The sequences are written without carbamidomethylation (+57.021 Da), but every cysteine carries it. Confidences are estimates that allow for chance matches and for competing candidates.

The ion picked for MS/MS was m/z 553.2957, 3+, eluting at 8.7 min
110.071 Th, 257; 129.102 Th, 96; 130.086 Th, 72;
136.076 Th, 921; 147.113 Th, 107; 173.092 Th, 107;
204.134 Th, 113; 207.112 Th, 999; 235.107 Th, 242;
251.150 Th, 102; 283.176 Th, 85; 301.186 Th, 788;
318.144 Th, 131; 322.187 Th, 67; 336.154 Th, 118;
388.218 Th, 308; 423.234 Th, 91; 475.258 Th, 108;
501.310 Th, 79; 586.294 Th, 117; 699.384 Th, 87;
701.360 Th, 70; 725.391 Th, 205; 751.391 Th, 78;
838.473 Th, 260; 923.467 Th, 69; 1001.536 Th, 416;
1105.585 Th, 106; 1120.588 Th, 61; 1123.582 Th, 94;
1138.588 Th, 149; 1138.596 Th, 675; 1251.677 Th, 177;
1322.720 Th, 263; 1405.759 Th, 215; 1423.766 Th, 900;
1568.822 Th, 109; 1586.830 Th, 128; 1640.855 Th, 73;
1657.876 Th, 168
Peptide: AYTALHYLSHLSPGK 99%
Mods: none | Chemical formula: C77H116N20O21 | Monoisotopic mass: 1656.8624 Da | Matched intensity: 90%
Labelled peaks:
mz,ion
207.112,a2
136.076,immonium Y
1423.766,y13
301.186,y3
1138.596,y10
1001.536,y9
388.218,y4
1322.720,y12
838.473,y8
110.071,immonium H
235.107,b2
1405.759,y13-H2O
725.391,y7
1251.677,y11
1657.876,p
318.144,b3-H2O
1586.830,y14
336.154,b3
204.134,y2
1568.822,y14-H2O
475.258,y13³⁺
173.092,internal-TA
147.113,y1
251.150,internal-LH
129.102,y1-H2O
423.234,internal-TALH
283.176,y3-H2O
130.086,y1-NH3
322.187,internal-ALH
1120.588,y10-H2O

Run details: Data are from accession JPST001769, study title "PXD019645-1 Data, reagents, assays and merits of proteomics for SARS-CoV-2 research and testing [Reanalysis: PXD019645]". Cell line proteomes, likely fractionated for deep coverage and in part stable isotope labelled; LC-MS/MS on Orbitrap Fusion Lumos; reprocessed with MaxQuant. Digestion: trypsin. Which instrument? Orbitrap Fusion Lumos.